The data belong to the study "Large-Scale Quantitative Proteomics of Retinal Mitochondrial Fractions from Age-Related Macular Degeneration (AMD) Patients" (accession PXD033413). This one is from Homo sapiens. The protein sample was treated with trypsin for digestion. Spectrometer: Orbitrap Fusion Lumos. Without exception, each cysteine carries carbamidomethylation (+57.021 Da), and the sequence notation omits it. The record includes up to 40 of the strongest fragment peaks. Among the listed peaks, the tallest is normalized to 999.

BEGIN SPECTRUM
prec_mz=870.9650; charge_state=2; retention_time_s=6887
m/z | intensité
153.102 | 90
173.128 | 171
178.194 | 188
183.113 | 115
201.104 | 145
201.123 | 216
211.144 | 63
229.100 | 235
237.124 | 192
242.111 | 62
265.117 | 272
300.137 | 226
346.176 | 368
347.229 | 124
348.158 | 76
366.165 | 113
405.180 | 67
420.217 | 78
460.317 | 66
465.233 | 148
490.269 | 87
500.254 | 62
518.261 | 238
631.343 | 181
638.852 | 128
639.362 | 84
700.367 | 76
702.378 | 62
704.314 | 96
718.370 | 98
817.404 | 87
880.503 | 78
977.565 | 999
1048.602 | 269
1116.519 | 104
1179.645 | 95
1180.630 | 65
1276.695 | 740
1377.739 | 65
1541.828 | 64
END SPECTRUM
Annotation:
347.23 → y3
460.32 → y4
977.57 → y9
1048.60 → y10
1179.65 → y11
1276.70 → y12
638.85 → y12^2+
1377.74 → y13
201.12 → b2
465.23 → b4
183.11 → b2-H2O
346.18 → b3-H2O
173.13 → a2
201.10 → internal-PM-CO
229.10 → internal-PM
237.12 → internal-TY-CO
242.11 → internal-PGS
265.12 → internal-TY
300.14 → internal-PMA
348.16 → internal-TYT-H2O
366.17 → internal-TYT
518.26 → internal-PGSYL
631.34 → internal-PGSYLI
Candidate: VTYTPMAPGSYLISIK, 99%
Modifications: none; Molecular formula: C81H129N17O23S; Cleavages seen: 8 of 15; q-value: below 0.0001; Source protein: Filamin-A (FLNA, P21333); Taxon: Homo sapiens; Order not fixed by the main ion series: V1-T2, P8-L12, S14-K16